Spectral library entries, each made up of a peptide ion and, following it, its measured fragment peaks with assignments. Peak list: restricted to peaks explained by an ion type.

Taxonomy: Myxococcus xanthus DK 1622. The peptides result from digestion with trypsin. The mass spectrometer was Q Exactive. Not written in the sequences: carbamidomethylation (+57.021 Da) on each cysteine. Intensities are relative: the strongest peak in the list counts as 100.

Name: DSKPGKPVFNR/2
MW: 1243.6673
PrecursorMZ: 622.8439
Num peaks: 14
175.12 13 y1+
186.12 5 int. GK
198.12 5 int. SK-H2O
216.13 14 int. SK
283.18 20 int. KPG
313.15 12 b3-H2O+
457.77 22 y8++
521.81 6 y9++
565.32 12 y10++
614.33 5 parent-NH3++
632.35 47 y5+
760.45 5 y6+
817.46 11 y7+
914.52 100 y8+
Estimated probability: 99%

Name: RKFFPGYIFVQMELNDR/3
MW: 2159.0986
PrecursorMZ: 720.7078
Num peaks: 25
155.08 25 int. PG
175.12 100 y1+
228.13 32 int. VQ
233.17 16 int. IF-CO
261.16 20 int. IF
318.15 21 int. PGY
404.19 24 y3+
444.21 23 y7-H2O++
448.74 63 b7++
505.29 47 b8++
517.27 46 y4+
646.31 50 y5+
733.41 17 b6+
777.35 100 y6+
868.49 26 a7+
887.41 19 y7-H2O+
888.39 46 y7-NH3+
896.48 53 b7+
905.41 90 y7+
981.56 25 a8+
1004.48 62 y8+
1009.57 40 b8+
1128.64 9 a9+
1151.54 61 y9+
1156.62 22 b9+
Estimated probability: 99%

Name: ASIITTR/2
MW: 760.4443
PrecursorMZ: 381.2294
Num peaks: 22
60.05 3 S immonium
86.10 100 L/I immonium
131.08 13 a2+
141.07 2 b2-H2O+
158.09 2 y1-NH3+
159.08 11 b2+
173.13 13 int. SI-CO
175.12 9 y1+
199.18 10 int. II-CO
201.12 4 int. SI
227.18 3 int. II
254.15 10 b3-H2O+
259.14 3 y2-NH3+
272.16 2 b3+
276.17 5 y2+
360.19 2 y3-NH3+
377.21 33 y3+
472.29 2 y4-H2O+
473.27 2 y4-NH3+
490.30 52 y4+
603.38 13 y5+
690.41 5 y6+
Estimated probability: 99%

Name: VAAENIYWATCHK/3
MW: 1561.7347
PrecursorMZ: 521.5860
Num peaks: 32
110.07 39 H immonium
115.09 16 int. AA-CO
129.10 32 y1-H2O+
130.09 9 y1-NH3+
136.08 100 Y immonium
143.08 23 int. AA
143.12 86 a2+
147.11 16 y1+
155.08 11 int. AT-H2O
159.09 45 W immonium
171.11 58 b2+
173.09 16 int. AT
200.14 31 int. NI-CO
201.09 22 int. AE
226.08 10 int. EN-H2O
228.13 18 int. NI
242.15 8 b3+
244.09 15 int. EN
266.16 13 y2-H2O+
284.17 27 y2+
315.13 41 int. AEN
386.17 15 int. AAEN
391.20 12 int. NIY
444.20 17 y3+
485.24 7 b5+
545.25 29 y4+
616.29 51 y5+
802.37 70 y6+
947.42 7 y7-H2O+
965.43 70 y7+
1078.51 9 y8+
1192.56 8 y9+
Estimated probability: 99%

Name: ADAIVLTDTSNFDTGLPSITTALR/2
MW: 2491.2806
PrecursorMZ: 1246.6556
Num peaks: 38
175.12 15 y1+
185.13 3 int. AI
187.07 3 b2+
213.16 5 int. IV
258.11 44 b3+
284.20 8 int. AIV
288.20 8 y2+
300.15 9 int. DAI
343.20 19 a4+
359.24 7 y3+
371.19 41 b4+
399.23 12 int. DAIV
442.27 12 a5+
460.29 9 y4+
470.26 33 b5+
561.34 24 y5+
571.31 6 int. PSITTA
583.34 8 b6+
666.38 5 b7-H2O+
684.39 2 b7+
858.50 100 y8+
900.46 3 b9+
971.59 6 y9+
1028.61 15 y10+
1029.61 18 y10+ M+1
1129.66 19 y11+
1130.66 22 y11+ M+1
1244.69 19 y12+
1391.76 8 y13+
1505.80 10 y14+
1506.79 15 y14+ M+1
1592.84 17 y15+
1693.86 11 y16+
1791.89 3 y17-NH3+
1808.89 11 y17+
1892.94 7 y18-NH3+
1909.95 15 y18+
2023.04 8 y19+
Estimated probability: 90%